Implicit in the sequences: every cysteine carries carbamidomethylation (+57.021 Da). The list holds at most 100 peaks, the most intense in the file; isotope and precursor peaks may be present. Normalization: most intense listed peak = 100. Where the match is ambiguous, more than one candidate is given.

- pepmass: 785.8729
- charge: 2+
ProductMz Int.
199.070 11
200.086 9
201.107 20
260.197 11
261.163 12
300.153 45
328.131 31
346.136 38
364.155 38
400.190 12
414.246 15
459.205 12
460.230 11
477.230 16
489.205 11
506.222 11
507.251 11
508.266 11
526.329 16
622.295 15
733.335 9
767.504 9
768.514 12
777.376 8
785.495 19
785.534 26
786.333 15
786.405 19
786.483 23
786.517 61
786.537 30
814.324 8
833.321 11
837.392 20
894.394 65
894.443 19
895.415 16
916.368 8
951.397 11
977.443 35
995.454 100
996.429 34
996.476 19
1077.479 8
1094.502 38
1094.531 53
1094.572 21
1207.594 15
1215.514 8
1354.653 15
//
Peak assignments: b2-H2O (199.070), b3-H2O (346.136), b3 (364.155), b4 (477.230), y4 (507.251), y5 (622.295), p-NH3++ (777.376), y7 (837.392), y8 (894.394), y9-H2O (977.443), y9 (995.454), y10-NH3 (1077.479), y10 (1094.502), y11 (1207.594), y12 (1354.653)
Best candidate: ESFLVTGSQDCTVK
Est. probability: 99%
Other contenders: none close
Modifications: only the fixed ones
Formula: C66H107N17O25S
Theoretical neutral mass: 1569.7345 Da
Precursor mass error: -2.1 ppm
Matched intensity: 40%
Cleavages seen: 8 of 13
Taxon: Homo sapiens
Precursor neutral mass: 1569.731 Da

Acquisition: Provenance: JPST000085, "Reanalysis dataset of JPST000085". The biological material was derived from Homo sapiens. Sample details: strain: 585A1 induced pluripotent stem cell line; material: cells. The proteins had been digested by trypsin. Spectra were acquired on TripleTOF 5600.